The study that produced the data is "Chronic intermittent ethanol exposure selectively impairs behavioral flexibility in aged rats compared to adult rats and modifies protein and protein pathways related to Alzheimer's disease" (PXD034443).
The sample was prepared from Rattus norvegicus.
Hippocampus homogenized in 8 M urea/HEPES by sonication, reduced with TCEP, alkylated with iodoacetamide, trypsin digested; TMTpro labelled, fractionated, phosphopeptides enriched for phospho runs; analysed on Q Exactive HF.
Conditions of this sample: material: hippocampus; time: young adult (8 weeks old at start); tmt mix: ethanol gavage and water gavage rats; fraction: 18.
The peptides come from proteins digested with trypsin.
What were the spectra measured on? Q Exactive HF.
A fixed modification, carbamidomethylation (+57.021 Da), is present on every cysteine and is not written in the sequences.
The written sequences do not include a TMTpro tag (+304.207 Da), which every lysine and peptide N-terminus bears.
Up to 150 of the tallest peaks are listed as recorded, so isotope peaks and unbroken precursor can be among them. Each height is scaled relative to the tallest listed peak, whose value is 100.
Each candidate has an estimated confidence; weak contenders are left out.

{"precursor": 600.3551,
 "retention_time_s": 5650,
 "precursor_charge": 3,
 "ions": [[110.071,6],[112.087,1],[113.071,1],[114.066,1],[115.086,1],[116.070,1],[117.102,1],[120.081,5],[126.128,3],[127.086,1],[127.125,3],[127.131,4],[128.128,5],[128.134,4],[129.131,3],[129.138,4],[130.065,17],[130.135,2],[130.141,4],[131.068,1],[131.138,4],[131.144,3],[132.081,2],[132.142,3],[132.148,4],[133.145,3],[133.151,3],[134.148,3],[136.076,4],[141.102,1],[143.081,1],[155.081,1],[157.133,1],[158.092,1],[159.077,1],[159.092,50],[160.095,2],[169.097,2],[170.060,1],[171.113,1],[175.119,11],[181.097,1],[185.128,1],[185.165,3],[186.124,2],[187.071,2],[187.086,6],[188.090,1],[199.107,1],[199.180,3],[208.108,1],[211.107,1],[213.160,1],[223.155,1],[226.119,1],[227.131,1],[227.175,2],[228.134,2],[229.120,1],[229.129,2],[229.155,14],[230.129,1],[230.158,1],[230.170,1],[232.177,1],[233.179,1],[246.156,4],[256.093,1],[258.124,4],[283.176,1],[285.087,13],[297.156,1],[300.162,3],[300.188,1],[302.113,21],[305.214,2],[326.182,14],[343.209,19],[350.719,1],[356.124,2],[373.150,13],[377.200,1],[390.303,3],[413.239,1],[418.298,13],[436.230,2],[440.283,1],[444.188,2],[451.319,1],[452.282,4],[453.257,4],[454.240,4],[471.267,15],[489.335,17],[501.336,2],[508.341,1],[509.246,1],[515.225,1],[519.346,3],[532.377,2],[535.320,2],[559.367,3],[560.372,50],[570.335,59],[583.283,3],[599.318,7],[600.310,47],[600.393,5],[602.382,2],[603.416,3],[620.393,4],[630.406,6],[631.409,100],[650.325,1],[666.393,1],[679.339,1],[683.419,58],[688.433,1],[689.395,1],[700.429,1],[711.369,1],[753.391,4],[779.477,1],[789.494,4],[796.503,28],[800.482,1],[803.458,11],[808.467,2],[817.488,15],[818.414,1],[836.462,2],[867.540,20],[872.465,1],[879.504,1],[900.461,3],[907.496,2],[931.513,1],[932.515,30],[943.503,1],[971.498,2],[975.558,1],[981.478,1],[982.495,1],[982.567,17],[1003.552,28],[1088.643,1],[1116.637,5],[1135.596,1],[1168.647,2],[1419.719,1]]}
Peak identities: 112.087 -> immonium R-NH3, 115.086 -> int AA-CO, 126.128 -> reporter ion, 127.125 -> reporter ion, 127.131 -> reporter ion, 128.128 -> reporter ion, 128.134 -> reporter ion, 129.131 -> reporter ion, 129.138 -> reporter ion, 130.135 -> reporter ion, 130.141 -> reporter ion, 131.138 -> reporter ion, 131.144 -> reporter ion, 132.142 -> reporter ion, 132.148 -> reporter ion, 133.145 -> reporter ion, 133.151 -> reporter ion, 134.148 -> reporter ion, 141.102 -> int PA-CO, 143.081 -> int AA, 157.133 -> int AL-CO, 158.092 -> y1-NH3, 159.077 -> int DA-CO, 159.092 -> immonium W, 160.095 -> immonium W+i, 169.097 -> int PA, 175.119 -> y1, 185.128 -> int AL, 185.165 -> int IV-CO, 187.071 -> int DA, 199.180 -> int LI-CO, 213.160 -> int IV, 226.119 -> int QP, 227.175 -> int LI, 228.134 -> int VQ, 229.129 -> y2-NH3, 230.129 -> int AW-CO, 246.156 -> y2, 258.124 -> int AW, 297.156 -> int QPA, 302.113 -> int WD, 305.214 -> tag ion, 326.182 -> y3-NH3, 343.209 -> y3, 373.150 -> int AWD, 390.303 -> a1, 413.239 -> int DALI, 418.298 -> b1, 444.188 -> int AAWD, 453.257 -> y4-H2O, 454.240 -> y4-NH3, 471.267 -> y4, 489.335 -> b2, 532.377 -> a3, 560.372 -> b3, 570.335 -> y5, 603.416 -> a4, 631.409 -> b4, 666.393 -> y6-NH3, 683.419 -> y6, 779.477 -> y7-NH3, 789.494 -> a5, 796.503 -> y7, 817.488 -> b5, 867.540 -> y8, 932.515 -> b6, 975.558 -> a7, 982.567 -> y9, 1003.552 -> b7, 1088.643 -> a8, 1116.637 -> b8, 1168.647 -> y10
Peptide call: LAAAWDALIVQPAR
Reliability: confident
Modified residues: only the fixed ones
Theoretical neutral mass: 1798.0426 Da
Mass error: +0.5 ppm
Share of listed intensity explained: 76%
From protein: ADP-dependent glucokinase (Adpgk, G3V784)
Species: Rattus norvegicus
Neutral mass: 1798.043 Da
Order not fixed by the main ion series: none